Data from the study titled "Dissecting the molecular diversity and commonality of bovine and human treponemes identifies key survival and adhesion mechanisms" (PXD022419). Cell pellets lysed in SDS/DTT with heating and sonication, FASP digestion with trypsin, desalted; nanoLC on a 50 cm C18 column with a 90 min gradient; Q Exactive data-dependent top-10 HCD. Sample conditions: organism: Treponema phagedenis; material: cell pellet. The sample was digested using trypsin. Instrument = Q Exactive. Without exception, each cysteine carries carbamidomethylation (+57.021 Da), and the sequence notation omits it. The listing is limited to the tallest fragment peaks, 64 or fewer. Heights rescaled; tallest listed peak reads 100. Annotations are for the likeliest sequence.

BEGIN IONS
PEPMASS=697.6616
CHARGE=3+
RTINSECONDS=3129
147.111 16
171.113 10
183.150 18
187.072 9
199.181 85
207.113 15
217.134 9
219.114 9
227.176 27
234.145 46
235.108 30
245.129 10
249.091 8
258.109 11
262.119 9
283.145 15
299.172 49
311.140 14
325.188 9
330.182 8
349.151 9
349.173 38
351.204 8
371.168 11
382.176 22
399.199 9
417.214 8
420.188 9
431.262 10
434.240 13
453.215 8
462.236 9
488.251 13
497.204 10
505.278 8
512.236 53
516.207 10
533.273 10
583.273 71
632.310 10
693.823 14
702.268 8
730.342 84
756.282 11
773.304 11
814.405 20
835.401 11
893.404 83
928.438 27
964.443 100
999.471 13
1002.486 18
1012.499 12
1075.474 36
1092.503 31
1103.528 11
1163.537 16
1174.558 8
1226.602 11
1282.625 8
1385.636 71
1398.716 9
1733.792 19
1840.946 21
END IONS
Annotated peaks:
ion	m/z
y1 +K	147.111
y2 +S	234.145
y3 +D	349.173
y4 +Y	512.236
y5 +A	583.273
y6 +F	730.342
y7 +Y	893.404
y8 +A	964.443
y9 +Q	1092.503
y10 +A	1163.537
b2 +II	227.176
b9	928.438
b10 +A	999.471
y9-NH3	1075.474
a2	199.181
int IG	171.113
int GE	187.072
int AY-CO	207.113
int FA	219.114
int AY	235.108
int GEA	258.109
int YF-CO	283.145
int YF	311.140
int AYF	382.176
int AYFA	453.215
int FAYD	497.204
Suggested sequence: IIGEATDNNAQAYFAYDSK (0.99)
Modified residues: none
Chemical formula: C92H135N23O33
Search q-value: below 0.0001
Measured neutral mass: 2089.963 Da